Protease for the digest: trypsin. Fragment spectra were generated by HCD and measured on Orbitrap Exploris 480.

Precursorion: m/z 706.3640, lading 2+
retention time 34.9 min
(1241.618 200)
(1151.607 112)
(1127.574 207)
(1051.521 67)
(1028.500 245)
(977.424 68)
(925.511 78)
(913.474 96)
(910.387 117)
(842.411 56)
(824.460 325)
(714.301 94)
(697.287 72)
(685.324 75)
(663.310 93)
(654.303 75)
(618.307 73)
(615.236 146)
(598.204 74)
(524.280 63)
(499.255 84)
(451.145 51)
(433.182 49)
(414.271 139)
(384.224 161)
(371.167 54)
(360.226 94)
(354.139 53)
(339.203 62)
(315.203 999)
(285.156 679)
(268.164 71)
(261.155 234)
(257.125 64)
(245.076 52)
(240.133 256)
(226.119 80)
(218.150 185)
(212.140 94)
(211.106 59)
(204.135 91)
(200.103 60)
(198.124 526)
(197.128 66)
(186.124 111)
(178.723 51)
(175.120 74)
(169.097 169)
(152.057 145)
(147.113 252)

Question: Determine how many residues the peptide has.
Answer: 12 residues in total.

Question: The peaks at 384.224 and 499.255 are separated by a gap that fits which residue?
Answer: Difference 115.031, in line with aspartate (D) (residue mass 115.027).

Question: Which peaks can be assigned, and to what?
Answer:
- y1, 147.113
- int(PA), 169.097
- int(VP), 197.128
- y2, 218.150
- int(DE), 245.076
- int(QQ), 257.125
- int(VPA), 268.164
- b2, 285.156
- y3, 315.203
- int(NQQ), 371.167
- b3, 384.224
- y4, 414.271
- b4, 499.255
- y8, 913.474
- y9, 1028.500
- y10, 1127.574
- y11, 1241.618

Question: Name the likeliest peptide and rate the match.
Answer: [Carbamidomethyl]-INVDENQQVPAK
ID confidence: high

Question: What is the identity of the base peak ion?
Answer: The peak at m/z 315.203 belongs to y3, i.e. the last 3 residues (PAK), charge 1+.

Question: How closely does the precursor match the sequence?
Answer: The theoretical value, m/z 706.3624, yields a relative error of +2.2 ppm.

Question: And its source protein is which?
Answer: Thioredoxin (trxA, Q1LLG3), residues 59 to 70.

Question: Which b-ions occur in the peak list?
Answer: b2, b3 and b4.